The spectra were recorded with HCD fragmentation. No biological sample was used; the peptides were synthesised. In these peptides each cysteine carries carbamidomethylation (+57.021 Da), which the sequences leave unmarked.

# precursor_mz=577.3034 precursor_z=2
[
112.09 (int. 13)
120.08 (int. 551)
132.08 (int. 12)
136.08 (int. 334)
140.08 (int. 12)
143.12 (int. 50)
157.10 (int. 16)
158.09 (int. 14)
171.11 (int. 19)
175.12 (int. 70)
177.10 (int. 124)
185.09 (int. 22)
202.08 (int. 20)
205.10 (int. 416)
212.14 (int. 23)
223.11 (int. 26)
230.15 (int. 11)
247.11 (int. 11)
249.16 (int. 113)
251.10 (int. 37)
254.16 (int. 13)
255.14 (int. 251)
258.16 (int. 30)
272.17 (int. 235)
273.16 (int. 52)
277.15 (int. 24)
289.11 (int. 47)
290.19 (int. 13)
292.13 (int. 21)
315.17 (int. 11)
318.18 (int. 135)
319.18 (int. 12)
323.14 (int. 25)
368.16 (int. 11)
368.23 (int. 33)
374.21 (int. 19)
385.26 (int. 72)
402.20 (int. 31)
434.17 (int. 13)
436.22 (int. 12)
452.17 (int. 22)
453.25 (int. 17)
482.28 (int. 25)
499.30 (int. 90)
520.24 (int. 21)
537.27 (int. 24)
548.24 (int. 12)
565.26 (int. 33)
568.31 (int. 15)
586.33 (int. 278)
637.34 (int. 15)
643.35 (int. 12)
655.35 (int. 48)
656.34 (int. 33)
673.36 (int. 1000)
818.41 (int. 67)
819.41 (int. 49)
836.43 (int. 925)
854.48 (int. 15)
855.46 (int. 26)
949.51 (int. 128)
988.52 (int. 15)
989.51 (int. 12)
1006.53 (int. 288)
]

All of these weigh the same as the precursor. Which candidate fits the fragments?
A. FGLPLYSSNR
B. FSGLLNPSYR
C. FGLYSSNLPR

C = FGLYSSNLPR.

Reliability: high
Marked peaks: 112.09 -> R-NH3 immonium, 120.08 -> F immonium, 136.08 -> Y immonium, 143.12 -> GL-CO internal, 158.09 -> y1-NH3, 171.11 -> GL internal, 175.12 -> y1, 177.10 -> a2, 202.08 -> SN internal, 205.10 -> b2, 223.11 -> YS-CO internal, 249.16 -> LY-CO internal, 251.10 -> YS internal, 254.16 -> y2-H2O, 255.14 -> y2-NH3, 272.17 -> y2, 277.15 -> LY internal, 289.11 -> SSN internal, 290.19 -> a3, 315.17 -> SNL internal, 318.18 -> b3, 368.23 -> y3-NH3, 385.26 -> y3, 402.20 -> SSNL internal, 452.17 -> YSSN internal, 482.28 -> y4-NH3, 499.30 -> y4, 586.33 -> y5, 655.35 -> y6-H2O, 656.34 -> y6-NH3, 673.36 -> y6, 818.41 -> y7-H2O, 819.41 -> y7-NH3, 836.43 -> y7, 949.51 -> y8, 988.52 -> y9-H2O, 989.51 -> y9-NH3, 1006.53 -> y9